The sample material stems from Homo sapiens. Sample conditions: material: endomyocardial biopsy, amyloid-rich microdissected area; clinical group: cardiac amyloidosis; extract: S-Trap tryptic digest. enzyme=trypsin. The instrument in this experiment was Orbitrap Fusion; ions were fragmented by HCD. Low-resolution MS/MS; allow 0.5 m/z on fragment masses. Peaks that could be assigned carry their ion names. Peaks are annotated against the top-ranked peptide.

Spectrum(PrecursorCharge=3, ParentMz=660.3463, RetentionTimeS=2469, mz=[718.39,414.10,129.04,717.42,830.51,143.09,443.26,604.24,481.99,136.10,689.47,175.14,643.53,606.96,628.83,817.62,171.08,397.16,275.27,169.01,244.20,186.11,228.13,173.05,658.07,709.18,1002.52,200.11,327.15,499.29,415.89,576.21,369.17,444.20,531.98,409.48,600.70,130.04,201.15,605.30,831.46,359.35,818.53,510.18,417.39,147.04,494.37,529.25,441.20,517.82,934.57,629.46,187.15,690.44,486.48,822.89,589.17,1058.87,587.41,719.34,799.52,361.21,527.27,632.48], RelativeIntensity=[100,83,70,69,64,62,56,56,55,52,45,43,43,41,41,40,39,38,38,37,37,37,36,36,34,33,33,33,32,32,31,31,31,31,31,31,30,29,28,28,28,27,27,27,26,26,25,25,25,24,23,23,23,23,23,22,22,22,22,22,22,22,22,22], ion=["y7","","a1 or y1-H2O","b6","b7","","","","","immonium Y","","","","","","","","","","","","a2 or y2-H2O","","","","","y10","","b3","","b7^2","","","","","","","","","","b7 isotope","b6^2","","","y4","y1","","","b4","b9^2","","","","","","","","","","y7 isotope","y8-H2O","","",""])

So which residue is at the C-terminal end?
Lysine, i.e. K.

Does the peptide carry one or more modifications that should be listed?
Yes; oxidation on M8.

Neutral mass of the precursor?
The value is 1978.017 Da, the product of (m/z − 1.00728) and 3.

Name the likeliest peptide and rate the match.
RGLNYIIM(+15.99)GQVGEDGRGK (99%)

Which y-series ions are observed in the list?
y1, y4, y7 and y10.

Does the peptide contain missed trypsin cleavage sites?
2 (after R1 and R16).

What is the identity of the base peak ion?
m/z 718.39 is identified as y7, representing the last 7 residues (GEDGRGK), charge 1+.

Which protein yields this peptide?
Procollagen C-endopeptidase enhancer 2 (PCOLCE2, Q9UKZ9), residues 372 to 389.